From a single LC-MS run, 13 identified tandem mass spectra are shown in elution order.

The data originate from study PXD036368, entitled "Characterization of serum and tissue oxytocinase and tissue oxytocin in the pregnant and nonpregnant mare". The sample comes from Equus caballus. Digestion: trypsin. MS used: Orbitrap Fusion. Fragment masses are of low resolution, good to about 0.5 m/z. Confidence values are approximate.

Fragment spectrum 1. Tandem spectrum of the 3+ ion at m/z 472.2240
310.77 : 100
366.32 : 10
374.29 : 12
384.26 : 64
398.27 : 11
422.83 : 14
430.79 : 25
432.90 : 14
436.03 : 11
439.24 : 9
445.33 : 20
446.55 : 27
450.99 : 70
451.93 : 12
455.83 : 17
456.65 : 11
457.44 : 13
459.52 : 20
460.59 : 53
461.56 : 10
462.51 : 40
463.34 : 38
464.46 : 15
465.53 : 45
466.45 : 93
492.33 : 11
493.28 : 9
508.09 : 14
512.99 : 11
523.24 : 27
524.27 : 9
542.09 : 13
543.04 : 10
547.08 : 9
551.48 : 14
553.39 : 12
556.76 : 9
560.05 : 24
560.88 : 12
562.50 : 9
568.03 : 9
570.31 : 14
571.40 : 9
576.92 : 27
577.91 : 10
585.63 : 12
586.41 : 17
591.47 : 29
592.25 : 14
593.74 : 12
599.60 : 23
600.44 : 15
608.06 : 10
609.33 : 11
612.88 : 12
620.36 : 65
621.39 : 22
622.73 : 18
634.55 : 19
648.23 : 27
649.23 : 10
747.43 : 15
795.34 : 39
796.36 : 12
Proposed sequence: M(+15.99)DHTFFPGYRK - 0.99
Molecular formula: C65H91N17O17S
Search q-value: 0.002
Peak identities: 523.24: y(4), 620.36: y(5), 310.77: y(5)^2+, 384.26: y(6)^2+, 576.92: y(9)^2+, 648.23: b(5), 795.34: b(6), 398.27: b(6)^2+, 556.76: b(9)^2+, 524.27: y(4) 13C, 621.39: y(5) 13C, 649.23: b(5) 13C, 796.36: b(6) 13C

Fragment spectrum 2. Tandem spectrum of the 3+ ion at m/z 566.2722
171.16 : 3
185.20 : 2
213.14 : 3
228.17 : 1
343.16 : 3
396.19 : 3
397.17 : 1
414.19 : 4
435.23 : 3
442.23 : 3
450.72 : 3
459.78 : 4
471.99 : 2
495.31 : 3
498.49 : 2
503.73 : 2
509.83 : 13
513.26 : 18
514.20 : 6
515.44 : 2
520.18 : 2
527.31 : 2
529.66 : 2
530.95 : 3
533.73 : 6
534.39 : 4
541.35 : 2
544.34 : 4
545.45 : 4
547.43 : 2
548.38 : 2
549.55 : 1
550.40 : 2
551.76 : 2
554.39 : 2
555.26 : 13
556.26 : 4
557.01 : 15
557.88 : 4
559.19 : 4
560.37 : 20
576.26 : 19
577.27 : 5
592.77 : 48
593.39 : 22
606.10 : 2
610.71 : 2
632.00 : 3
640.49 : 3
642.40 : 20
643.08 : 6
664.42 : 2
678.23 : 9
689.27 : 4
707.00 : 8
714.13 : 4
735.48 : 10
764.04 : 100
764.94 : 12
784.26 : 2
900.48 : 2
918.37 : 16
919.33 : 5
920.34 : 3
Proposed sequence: GLGGEVPGSHQGADPYR - 0.99
Molecular formula: C72H109N23O25
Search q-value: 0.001
Peak identities: 435.23: y(3), 678.23: y(6), 544.34: y(10)^2+, 592.77: y(11)^2+, 642.40: y(12)^2+, 707.00: y(13)^2+, 735.48: y(14)^2+, 764.04: y(15)^2+, 509.83: y(15)^3+, 171.16: b(2), 414.19: b(5), 513.26: b(6), 632.00: b(14)^2+, 396.19: b(5)-H2O, 495.31: b(6)-H2O, 560.37: prec-H2O^3+, 514.20: b(6) 13C

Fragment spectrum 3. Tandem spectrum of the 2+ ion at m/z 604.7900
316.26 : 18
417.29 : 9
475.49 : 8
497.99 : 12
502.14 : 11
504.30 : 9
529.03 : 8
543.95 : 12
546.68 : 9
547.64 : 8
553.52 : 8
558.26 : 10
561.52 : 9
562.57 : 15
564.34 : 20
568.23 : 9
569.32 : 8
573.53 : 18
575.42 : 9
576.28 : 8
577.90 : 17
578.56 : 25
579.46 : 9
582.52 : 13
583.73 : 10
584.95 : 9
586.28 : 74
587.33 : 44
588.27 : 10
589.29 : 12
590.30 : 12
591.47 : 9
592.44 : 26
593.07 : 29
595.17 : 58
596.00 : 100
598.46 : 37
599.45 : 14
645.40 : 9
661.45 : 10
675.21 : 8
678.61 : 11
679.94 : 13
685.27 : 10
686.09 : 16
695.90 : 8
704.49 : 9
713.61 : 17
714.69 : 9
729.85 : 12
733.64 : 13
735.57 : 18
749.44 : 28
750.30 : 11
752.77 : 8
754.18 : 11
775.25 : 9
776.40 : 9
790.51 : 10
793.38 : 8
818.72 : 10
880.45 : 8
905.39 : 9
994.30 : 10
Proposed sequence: VDNMNAFIER - 0.99
Molecular formula: C51H81N15O17S
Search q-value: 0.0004
Peak identities: 417.29: y(3), 564.34: y(4), 749.44: y(6), 880.45: y(7), 994.30: y(8), 497.99: y(8)^2+, 645.40: b(6), 905.39: b(8), 775.25: b(7)-NH3, 596.00: prec-H2O^2+, 750.30: y(6) 13C

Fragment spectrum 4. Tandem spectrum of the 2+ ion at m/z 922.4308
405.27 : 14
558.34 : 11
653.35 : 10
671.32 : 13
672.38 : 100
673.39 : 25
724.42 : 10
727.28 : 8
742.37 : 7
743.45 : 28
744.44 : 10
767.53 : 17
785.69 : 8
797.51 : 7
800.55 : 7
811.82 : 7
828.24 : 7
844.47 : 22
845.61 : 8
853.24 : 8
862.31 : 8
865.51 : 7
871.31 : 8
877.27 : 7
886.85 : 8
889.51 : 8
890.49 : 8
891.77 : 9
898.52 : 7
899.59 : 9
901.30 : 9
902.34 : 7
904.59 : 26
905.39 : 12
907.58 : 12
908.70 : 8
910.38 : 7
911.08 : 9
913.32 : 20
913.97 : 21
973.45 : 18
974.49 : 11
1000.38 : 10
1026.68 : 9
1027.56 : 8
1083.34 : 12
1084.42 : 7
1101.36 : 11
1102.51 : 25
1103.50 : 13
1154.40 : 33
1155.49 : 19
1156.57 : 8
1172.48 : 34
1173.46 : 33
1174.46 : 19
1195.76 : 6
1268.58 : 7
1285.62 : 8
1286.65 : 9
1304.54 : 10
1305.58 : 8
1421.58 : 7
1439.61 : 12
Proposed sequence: YFAGTMAEETAPAVTER - 0.99
Molecular formula: C80H122N20O28S
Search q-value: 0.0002
Peak identities: 405.27: y(3), 672.38: y(6), 743.45: y(7), 844.47: y(8), 973.45: y(9), 1102.51: y(10), 1304.54: y(12), 767.53: y(15)^2+, 671.32: b(6), 742.37: b(7), 871.31: b(8), 1000.38: b(9), 1101.36: b(10), 1172.48: b(11), 1439.61: b(14), 558.34: y(5)-NH3, 653.35: b(6)-H2O, 1083.34: b(10)-H2O, 1154.40: b(11)-H2O, 1421.58: b(14)-H2O, 913.32: prec-H2O^2+, 673.39: y(6) 13C, 744.44: y(7) 13C, 845.61: y(8) 13C, 974.49: y(9) 13C, 1103.50: y(10) 13C, 1155.49: b(11)-H2O 13C, 1305.58: y(12) 13C

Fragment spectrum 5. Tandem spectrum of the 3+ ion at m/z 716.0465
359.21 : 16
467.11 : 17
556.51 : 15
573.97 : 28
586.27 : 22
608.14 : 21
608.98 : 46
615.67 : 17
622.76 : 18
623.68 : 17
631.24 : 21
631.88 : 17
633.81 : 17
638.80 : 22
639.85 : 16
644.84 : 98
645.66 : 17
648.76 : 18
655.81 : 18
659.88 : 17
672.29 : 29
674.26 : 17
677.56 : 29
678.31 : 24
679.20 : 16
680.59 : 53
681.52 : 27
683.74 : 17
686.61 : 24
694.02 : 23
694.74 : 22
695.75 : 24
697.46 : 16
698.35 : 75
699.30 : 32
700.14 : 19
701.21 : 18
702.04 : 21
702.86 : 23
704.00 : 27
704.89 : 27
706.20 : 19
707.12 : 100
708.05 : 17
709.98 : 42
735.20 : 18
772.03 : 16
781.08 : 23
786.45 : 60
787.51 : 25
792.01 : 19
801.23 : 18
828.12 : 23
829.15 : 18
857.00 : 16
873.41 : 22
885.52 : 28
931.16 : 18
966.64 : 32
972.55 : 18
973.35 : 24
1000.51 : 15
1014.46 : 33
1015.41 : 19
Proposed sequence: DVPNHKDLNLDVSINLPSR - 0.90
Molecular formula: C92H152N28O31
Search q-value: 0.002
Peak identities: 359.21: y(3), 586.27: y(5), 786.45: y(7), 885.52: y(8), 1000.51: y(9), 966.64: y(17)^2+, 644.84: y(17)^3+, 573.97: b(10)^2+, 631.24: b(11)^2+, 680.59: b(12)^2+, 781.08: b(14)^2+, 709.98: prec-H2O^3+, 787.51: y(7) 13C

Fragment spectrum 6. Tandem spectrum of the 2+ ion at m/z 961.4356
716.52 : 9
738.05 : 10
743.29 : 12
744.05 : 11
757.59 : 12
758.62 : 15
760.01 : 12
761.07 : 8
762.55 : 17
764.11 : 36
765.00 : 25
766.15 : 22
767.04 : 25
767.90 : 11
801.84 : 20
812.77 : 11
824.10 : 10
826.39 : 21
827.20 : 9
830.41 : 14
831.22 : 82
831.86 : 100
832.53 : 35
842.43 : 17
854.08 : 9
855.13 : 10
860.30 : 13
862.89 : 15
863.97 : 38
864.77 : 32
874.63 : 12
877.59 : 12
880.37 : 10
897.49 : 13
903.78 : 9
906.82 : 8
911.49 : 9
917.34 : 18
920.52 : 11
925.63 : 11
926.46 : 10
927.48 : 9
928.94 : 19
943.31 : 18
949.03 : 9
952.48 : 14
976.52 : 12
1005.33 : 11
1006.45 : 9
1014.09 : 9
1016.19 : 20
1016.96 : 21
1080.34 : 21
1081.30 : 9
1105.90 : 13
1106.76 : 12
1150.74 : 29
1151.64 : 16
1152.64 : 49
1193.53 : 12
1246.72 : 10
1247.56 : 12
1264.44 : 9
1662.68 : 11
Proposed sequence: VC(+57.02)PATEAIYSDEFYTR - 0.90
Molecular formula: C85H124N20O29S
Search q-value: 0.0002
Peak identities: 830.41: y(6), 917.34: y(7), 1080.34: y(8), 1193.53: y(9), 1264.44: y(10), 1662.68: y(14), 831.86: y(14)^2+, 842.43: b(8), 1005.33: b(9), 952.48: prec-H2O^2+, 1081.30: y(8) 13C

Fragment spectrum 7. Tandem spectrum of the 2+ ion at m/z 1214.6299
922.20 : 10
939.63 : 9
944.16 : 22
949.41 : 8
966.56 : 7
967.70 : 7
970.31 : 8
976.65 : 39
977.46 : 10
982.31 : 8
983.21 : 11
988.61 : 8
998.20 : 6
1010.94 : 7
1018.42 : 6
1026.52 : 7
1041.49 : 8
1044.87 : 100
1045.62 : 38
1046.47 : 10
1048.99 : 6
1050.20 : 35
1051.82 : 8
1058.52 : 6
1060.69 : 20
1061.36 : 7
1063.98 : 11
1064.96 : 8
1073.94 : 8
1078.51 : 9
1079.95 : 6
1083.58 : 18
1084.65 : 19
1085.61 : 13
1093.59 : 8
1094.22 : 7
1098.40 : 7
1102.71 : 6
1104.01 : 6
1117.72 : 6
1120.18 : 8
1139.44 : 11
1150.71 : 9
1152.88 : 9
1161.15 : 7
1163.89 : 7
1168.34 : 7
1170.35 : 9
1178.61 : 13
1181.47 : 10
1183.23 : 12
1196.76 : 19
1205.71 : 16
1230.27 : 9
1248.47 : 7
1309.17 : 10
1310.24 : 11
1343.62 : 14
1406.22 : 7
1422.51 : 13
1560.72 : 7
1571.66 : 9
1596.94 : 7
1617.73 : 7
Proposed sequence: EISPDTTLLDLQNNEISELRK - 0.90
Molecular formula: C103H174N28O39
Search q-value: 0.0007
Peak identities: 988.61: y(8), 1102.71: y(9), 1343.62: y(11), 1571.66: y(13), 944.16: y(16)^2+, 1050.20: y(18)^2+, 1093.59: y(19)^2+, 1422.51: b(13)-H2O, 1205.71: prec-H2O^2+

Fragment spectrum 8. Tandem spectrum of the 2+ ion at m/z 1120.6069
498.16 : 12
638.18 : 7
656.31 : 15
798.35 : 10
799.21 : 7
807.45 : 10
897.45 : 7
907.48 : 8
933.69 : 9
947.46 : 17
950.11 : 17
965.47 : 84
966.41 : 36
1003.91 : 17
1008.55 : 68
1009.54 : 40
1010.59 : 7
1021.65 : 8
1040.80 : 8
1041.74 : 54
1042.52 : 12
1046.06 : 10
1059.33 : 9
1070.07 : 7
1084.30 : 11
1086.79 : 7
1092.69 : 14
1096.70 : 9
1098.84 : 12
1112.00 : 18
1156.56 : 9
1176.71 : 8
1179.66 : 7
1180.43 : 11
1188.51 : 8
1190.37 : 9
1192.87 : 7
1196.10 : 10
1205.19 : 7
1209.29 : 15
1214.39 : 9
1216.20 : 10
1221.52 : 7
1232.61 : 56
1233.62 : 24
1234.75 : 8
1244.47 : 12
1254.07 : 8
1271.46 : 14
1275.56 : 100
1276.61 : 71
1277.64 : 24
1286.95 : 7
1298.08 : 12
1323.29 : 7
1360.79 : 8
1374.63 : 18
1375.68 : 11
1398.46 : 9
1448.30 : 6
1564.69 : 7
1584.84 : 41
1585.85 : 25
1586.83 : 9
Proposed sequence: ASPSPTDPIVPAVPIGPPPAGFR - 0.90
Molecular formula: C104H162N26O29
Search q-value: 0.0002
Peak identities: 798.35: y(8), 1008.55: y(10), 1275.56: y(13), 1374.63: y(14), 1584.84: y(16), 1041.74: y(21)^2+, 656.31: b(7), 965.47: b(10), 1232.61: b(13), 638.18: b(7)-H2O, 947.46: b(10)-H2O, 966.41: b(10) 13C, 1009.54: y(10) 13C, 1233.62: b(13) 13C, 1276.61: y(13) 13C, 1375.68: y(14) 13C, 1585.85: y(16) 13C

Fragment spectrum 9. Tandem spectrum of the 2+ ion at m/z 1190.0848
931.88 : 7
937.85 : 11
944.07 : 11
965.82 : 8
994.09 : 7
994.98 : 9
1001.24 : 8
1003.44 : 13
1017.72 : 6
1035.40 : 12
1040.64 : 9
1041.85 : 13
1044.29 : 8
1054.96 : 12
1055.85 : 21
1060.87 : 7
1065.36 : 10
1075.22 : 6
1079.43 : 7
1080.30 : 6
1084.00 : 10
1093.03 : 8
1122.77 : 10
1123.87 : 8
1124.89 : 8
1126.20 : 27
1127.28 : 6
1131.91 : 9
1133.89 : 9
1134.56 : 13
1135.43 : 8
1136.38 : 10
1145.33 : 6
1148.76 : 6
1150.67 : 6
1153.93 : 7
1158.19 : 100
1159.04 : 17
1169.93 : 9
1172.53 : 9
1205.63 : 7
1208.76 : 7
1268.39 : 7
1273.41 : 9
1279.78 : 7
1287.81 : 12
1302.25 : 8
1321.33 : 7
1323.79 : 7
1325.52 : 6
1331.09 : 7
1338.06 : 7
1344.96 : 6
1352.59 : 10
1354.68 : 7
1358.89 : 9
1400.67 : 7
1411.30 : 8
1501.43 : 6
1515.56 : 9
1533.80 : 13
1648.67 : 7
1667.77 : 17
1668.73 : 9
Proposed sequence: M(+15.99)YYSAVDPTKDIFTGLIGPM(+15.99)K - 0.90
Molecular formula: C108H167N23O33S2
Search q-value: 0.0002
Peak identities: 1533.80: y(14), 1044.29: b(9), 1172.53: b(10), 1400.67: b(12), 1648.67: b(14)

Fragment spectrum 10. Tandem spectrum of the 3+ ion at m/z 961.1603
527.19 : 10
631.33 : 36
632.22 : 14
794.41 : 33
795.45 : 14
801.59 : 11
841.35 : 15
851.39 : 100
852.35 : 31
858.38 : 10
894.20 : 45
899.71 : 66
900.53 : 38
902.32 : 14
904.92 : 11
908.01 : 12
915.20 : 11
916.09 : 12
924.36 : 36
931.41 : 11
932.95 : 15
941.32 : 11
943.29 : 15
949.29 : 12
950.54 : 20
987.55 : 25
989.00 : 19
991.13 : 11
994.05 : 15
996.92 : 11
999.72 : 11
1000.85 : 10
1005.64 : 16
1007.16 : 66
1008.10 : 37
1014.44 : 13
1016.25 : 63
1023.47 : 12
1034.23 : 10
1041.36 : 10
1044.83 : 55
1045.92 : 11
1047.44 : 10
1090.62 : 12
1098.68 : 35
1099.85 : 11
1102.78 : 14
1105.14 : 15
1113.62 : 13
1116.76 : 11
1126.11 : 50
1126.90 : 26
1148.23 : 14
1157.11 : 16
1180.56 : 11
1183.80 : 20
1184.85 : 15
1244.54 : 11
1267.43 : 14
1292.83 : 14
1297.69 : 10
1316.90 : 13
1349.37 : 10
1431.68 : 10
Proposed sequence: IAPSFAVESTEDALKAADTIGYPVM(+15.99)IR - 0.90
Molecular formula: C128H205N31O42S
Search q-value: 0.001
Peak identities: 631.33: y(5), 794.41: y(6), 851.39: y(7), 1180.56: y(10), 1034.23: y(19)^2+, 1098.68: y(20)^2+, 1148.23: y(21)^2+, 1183.80: y(22)^2+, 1349.37: y(25)^2+, 902.32: b(9), 1431.68: b(14), 1016.25: b(20)^2+, 1044.83: b(21)^2+, 1126.11: b(22)^2+, 1297.69: b(25)^2+, 1007.16: b(20)-H2O^2+, 632.22: y(5) 13C, 795.45: y(6) 13C, 852.35: y(7) 13C

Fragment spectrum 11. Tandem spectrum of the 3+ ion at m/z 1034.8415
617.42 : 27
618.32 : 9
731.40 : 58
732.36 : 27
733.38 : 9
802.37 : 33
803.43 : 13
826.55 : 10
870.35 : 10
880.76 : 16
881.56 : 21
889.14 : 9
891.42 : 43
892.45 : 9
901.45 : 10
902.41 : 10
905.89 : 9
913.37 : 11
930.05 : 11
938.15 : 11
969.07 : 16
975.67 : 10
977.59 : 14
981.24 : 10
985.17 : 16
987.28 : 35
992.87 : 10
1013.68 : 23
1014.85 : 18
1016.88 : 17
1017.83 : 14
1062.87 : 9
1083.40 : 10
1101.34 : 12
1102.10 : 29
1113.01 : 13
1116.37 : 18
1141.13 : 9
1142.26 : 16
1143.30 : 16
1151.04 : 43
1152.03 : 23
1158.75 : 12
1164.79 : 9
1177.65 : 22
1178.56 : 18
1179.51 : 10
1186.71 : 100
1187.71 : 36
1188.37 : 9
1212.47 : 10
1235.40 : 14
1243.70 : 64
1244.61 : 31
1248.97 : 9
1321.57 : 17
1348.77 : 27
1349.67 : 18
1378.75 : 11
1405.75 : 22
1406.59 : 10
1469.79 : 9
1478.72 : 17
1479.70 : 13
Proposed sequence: RIYEDSDSALQLQDFYQEVANPLLM(+15.99)K - 0.90
Molecular formula: C137H212N34O46S
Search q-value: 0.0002
Peak identities: 617.42: y(5), 731.40: y(6), 802.37: y(7), 901.45: y(8), 1158.75: y(10), 1321.57: y(11), 891.42: b(15)^2+, 1151.04: b(19)^2+, 1186.71: b(20)^2+, 1243.70: b(21)^2+, 1348.77: b(23)^2+, 1478.72: b(25)^2+, 618.32: y(5) 13C, 732.36: y(6) 13C, 803.43: y(7) 13C

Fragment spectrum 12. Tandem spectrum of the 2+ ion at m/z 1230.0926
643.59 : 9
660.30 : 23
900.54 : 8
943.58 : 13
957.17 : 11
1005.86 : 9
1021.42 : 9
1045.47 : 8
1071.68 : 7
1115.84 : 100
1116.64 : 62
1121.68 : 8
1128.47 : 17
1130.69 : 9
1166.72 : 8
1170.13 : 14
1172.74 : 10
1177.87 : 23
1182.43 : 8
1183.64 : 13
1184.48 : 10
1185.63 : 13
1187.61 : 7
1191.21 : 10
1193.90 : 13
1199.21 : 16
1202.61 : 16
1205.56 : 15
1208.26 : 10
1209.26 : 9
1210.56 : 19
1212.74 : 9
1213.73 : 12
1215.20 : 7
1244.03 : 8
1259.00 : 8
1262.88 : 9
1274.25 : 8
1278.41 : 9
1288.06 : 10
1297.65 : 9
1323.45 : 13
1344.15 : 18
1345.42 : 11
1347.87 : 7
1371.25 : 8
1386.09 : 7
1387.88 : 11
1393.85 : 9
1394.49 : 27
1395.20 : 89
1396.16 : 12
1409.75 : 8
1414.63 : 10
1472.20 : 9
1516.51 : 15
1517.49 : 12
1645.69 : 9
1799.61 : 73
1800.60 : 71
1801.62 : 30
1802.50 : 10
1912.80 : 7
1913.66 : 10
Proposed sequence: GVQVYLPGEGEVWYDIESYQK - 0.90
Molecular formula: C114H163N25O36
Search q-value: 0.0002
Peak identities: 1045.47: y(8), 1516.51: y(12), 1645.69: y(13), 1799.61: y(15), 900.54: y(15)^2+, 1912.80: y(16), 957.17: y(16)^2+, 660.30: b(6), 943.58: b(9), 1414.63: b(13), 1210.56: b(12)-H2O, 1517.49: y(12) 13C, 1800.60: y(15) 13C, 1913.66: y(16) 13C

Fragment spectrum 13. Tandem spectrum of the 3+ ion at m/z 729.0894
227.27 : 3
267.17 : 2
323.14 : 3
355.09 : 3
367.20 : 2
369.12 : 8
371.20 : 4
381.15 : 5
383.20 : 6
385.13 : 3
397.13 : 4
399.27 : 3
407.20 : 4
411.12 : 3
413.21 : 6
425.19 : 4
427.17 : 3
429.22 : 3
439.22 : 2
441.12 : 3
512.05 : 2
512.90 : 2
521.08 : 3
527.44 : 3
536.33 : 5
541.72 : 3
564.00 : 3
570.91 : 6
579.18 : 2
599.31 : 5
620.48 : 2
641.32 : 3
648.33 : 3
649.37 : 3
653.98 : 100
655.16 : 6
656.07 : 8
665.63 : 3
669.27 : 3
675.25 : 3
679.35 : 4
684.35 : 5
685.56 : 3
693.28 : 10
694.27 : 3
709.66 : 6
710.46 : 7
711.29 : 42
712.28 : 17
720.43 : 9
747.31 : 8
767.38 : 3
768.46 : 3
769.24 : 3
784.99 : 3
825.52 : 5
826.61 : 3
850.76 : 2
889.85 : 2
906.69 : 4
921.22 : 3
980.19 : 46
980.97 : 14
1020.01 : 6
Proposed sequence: IIPAIATSTAAVSGLVALEM(+15.99)IK - 0.90
Molecular formula: C98H173N23O30S
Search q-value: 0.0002
Peak identities: 407.20: y(3), 536.33: y(4), 649.37: y(5), 720.43: y(6), 980.19: y(20)^2+, 227.27: b(2), 767.38: b(8)